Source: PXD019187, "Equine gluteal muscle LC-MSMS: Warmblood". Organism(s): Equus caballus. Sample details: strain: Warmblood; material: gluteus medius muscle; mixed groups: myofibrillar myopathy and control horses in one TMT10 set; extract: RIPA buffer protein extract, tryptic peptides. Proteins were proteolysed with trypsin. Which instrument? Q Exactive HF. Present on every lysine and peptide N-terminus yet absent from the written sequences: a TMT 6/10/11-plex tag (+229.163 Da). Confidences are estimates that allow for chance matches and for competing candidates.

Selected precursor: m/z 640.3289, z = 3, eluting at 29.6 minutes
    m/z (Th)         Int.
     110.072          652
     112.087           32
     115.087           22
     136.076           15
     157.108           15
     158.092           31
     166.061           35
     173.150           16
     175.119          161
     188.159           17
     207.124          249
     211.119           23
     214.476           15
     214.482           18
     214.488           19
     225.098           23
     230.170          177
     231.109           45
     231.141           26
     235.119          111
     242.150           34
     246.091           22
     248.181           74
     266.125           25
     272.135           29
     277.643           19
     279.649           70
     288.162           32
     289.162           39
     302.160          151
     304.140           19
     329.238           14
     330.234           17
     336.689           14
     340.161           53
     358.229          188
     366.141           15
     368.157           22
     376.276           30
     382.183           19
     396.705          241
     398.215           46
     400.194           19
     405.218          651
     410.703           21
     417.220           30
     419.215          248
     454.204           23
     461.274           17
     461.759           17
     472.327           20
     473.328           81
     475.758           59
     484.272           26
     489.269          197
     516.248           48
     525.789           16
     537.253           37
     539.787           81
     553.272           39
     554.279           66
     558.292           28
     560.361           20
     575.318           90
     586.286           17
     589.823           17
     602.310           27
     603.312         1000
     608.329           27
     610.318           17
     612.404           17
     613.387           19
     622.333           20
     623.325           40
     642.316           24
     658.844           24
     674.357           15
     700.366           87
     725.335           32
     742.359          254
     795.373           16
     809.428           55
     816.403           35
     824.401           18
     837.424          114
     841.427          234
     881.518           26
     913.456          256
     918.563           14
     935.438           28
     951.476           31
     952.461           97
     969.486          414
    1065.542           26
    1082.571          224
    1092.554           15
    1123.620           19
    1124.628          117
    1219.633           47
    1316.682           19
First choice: QMNPHIQVTSHQNR
P(correct): 0.99
Calculated monoisotopic mass: 1917.9795 Da
Error: -7.6 ppm
Order taken from the database: T9-S10
Ion assignments:
175.119 y1 +R
289.162 y2 +N
417.220 y3 +Q
554.279 y4 +H
277.643 y4^2+
742.359 y6 +TS
841.427 y7 +V
969.486 y8 +Q
1082.571 y9 +I
1219.633 y10 +H
610.318 y10^2+
1316.682 y11 +P
658.844 y11^2+
358.229 b1 +Q
489.269 b2 +M
603.312 b3 +N
700.366 b4 +P
837.424 b5 +H
419.215 b5^2+
475.758 b6^2+ +I
539.787 b7^2+ +Q
157.108 y1-18
158.092 y1-17
272.135 y2-17
400.194 y3-17
537.253 y4-17
725.335 y6-17
824.401 y7-17
951.476 y8-18
952.461 y8-17
1065.542 y9-17
586.286 b3-17
410.703 b5-17^2+
674.357 b10-18^2+
330.234 a1
461.274 a2
575.318 a3
809.428 a5
207.124 int(PH-28)
225.098 int(SH)
235.119 int(PH)
242.150 int(IQ)
246.091 int(MN)
266.125 int(HQ)
454.204 int(TSHQ)
110.072 imm. H
112.087 imm. R-17
230.170 cleaved tag